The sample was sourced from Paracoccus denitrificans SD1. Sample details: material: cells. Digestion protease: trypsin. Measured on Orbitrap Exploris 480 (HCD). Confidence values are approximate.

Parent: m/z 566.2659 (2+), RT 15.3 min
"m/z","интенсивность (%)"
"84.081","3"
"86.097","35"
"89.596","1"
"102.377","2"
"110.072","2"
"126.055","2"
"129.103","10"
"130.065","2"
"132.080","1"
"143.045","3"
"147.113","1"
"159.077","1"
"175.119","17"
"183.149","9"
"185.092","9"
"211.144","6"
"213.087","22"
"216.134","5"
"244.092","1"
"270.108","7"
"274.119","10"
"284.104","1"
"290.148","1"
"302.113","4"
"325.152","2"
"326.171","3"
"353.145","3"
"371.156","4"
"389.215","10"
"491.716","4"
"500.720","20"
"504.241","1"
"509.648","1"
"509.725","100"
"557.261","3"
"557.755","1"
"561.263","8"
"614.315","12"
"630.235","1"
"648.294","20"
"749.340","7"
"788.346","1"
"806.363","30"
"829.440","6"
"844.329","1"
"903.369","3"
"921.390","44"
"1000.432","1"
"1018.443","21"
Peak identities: [(86.10, "imm. L/I"), (159.08, "internal-GT"), (175.12, "y1"), (183.15, "a2"), (185.09, "internal-PD-CO"), (211.14, "b2"), (213.09, "internal-PD"), (270.11, "internal-PDG"), (290.15, "y2"), (326.17, "b3"), (371.16, "internal-PDGT"), (389.22, "y3"), (500.72, "y10-H2O++"), (504.24, "y4"), (509.73, "y10++"), (557.26, "precursor-H2O++"), (557.76, "precursor-NH3++"), (561.26, "y5"), (648.29, "y6"), (749.34, "y7"), (788.35, "y8-H2O"), (806.36, "y8"), (921.39, "y9"), (1000.43, "y10-H2O"), (1018.44, "y10")]
Candidate sequences:
#1 IPDGTSGDVDR	99%
Mods: none | Calculated monoisotopic mass: 1130.5204 Da | Bonds covered: 10 of 10 | From protein: aldehyde dehydrogenase (NAD(+)) (Pden_3260, A1B745) | Residues: 35-45 | Neutral mass: 1130.517 Da | Order not shown by the fragments: none